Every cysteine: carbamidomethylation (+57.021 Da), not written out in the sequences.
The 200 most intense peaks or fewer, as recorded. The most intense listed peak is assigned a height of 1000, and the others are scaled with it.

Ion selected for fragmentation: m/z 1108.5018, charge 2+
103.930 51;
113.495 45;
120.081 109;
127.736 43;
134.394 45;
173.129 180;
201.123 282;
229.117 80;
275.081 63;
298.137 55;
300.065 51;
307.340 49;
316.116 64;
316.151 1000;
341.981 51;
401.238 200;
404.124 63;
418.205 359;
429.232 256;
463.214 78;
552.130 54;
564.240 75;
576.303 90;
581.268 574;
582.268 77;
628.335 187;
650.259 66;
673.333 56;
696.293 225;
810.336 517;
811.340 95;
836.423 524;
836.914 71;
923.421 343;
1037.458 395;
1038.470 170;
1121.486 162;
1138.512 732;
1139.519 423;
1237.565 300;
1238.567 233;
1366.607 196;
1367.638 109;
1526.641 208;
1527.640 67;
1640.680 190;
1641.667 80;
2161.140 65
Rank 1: SLDLFNCEVTNLNDYREN
Reliability: secure, 99%
Precursor mass error: +1.8 ppm
From protein: Acidic leucine-rich nuclear phosphoprotein 32 family member A (ANP32A, P39687)
Species: Homo sapiens
Matched peaks: 418.205 y3 +REN, 581.268 y4 +Y, 696.293 y5 +D, 810.336 y6 +N, 923.421 y7 +L, 1037.458 y8 +N, 1138.512 y9 +T, 1237.565 y10 +V, 1366.607 y11 +E, 1526.641 y12 +C, 1640.680 y13 +N, 201.123 b2 +SL, 316.151 b3 +D, 429.232 b4 +L, 576.303 b5 +F, 564.240 y4-NH3, 1121.486 y9-NH3, 298.137 b3-H2O, 173.129 a2, 401.238 a4, 229.117 int. LD, 275.081 int. NC, 404.124 int. NCE, 120.081 imm(F), 582.268 y4 isotope, 811.340 y6 isotope, 1038.470 y8 isotope, 1139.519 y9 isotope, 1238.567 y10 isotope, 1527.640 y12 isotope

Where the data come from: Source species: Homo sapiens. Sample details: material: colorectal tissue, microdissected cells (FFPE); clinical group: cancer. Fragment ions were generated by HCD.